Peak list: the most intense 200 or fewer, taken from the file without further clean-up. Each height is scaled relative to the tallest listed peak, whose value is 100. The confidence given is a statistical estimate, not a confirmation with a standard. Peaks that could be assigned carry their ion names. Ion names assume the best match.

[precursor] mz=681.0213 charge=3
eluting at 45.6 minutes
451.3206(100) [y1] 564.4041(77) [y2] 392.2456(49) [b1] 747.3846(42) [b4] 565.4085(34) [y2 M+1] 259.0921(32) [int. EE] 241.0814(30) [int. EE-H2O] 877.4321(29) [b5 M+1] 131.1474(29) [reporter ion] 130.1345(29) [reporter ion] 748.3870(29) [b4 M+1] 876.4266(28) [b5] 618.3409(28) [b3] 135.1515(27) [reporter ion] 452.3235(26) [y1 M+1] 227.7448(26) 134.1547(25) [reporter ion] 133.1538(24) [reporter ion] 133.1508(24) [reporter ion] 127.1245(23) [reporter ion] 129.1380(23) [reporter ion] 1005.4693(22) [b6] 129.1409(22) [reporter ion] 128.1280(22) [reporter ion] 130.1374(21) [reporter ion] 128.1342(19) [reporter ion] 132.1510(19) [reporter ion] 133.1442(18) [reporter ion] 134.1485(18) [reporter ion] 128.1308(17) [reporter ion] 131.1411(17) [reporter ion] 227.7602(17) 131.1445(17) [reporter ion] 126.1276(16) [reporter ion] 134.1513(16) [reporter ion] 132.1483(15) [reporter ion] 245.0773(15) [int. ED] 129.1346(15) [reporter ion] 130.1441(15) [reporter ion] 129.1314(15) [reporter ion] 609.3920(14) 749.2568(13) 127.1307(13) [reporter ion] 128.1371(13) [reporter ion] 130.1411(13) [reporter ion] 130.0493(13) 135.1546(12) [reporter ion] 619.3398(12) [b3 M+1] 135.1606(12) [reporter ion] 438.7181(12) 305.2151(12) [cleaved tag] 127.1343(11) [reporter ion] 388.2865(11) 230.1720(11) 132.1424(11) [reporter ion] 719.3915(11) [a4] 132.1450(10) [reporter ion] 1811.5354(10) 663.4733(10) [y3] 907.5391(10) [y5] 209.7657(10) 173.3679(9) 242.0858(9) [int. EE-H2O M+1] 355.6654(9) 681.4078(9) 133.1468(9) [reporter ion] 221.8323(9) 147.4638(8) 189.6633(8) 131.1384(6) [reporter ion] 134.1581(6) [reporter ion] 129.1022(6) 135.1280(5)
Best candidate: [TMTpro]-SPEEEEEEDVLK[TMTpro]
Chance of being right: 0.99
Mods: a TMTpro tag on the N-terminus and a TMTpro tag on K12; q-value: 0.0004; From protein: Cell cycle regulator of non-homologous end joining (CYREN, Q9BWK5); Residues: 138-149; Neutral mass: 2040.042 Da; Order taken from the database: P2-E3, E8-D9

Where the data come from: This sample is of Homo sapiens origin. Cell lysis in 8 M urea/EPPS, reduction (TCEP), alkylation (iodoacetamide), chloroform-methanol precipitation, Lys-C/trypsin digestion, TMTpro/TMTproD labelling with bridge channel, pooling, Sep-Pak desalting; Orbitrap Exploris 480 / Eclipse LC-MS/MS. Recorded for this sample: material: cells. Peptides were produced with trypsin as the protease. Fragmented by HCD.